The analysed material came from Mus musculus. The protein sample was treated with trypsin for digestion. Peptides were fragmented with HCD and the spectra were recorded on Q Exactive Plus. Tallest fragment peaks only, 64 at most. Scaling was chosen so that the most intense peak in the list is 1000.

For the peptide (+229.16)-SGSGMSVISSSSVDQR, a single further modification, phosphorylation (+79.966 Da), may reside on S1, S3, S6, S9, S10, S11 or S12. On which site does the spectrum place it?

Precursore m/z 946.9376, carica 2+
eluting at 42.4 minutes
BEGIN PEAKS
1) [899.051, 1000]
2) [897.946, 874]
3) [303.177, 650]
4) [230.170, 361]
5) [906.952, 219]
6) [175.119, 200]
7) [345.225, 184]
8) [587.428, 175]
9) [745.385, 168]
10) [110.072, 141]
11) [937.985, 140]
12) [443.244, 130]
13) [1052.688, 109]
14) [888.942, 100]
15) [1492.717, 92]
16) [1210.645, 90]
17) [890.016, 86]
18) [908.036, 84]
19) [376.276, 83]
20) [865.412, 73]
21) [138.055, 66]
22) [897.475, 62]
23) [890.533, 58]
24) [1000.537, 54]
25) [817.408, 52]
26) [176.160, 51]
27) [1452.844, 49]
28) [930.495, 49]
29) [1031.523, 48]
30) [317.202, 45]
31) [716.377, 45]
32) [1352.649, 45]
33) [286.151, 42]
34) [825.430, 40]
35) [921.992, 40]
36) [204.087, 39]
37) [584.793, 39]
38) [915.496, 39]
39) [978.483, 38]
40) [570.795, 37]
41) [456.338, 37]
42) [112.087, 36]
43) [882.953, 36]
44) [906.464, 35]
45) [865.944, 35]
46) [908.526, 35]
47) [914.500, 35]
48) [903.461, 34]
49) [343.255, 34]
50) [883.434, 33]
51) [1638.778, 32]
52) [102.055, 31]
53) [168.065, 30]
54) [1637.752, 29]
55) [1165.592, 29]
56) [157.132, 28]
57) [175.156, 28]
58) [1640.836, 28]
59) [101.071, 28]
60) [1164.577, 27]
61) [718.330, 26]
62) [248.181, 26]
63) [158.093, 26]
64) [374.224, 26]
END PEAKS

S3 carries the modification: (+229.16)-SGS(+79.97)GMSVISSSSVDQR. On the basis of b1 at 317.202 and b2 at 374.224, the site that fits is S3, not S1. On the basis of y11 at 1164.577 and y13 at 1352.649, the site that fits is S3, not S6. The modification must be on S3, not on S9, to fit y9 at 978.483, y11 at 1164.577 and y13 at 1352.649.

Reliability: 98%
Peak assignments: 101.071 is imm(Q); 112.087 is imm(R-NH3); 158.093 is y1-NH3; 175.119 is y1; 230.170 is whole tag; 286.151 is y2-NH3; 303.177 is y2; 317.202 is b1; 374.224 is b2; 443.244 is b3-H3PO4; 817.408 is b7-H3PO4; 897.946 is prec-H3PO4^2; 930.495 is b8-H3PO4; 978.483 is y9; 1164.577 is y11; 1352.649 is y13; 1492.717 is b14-H3PO4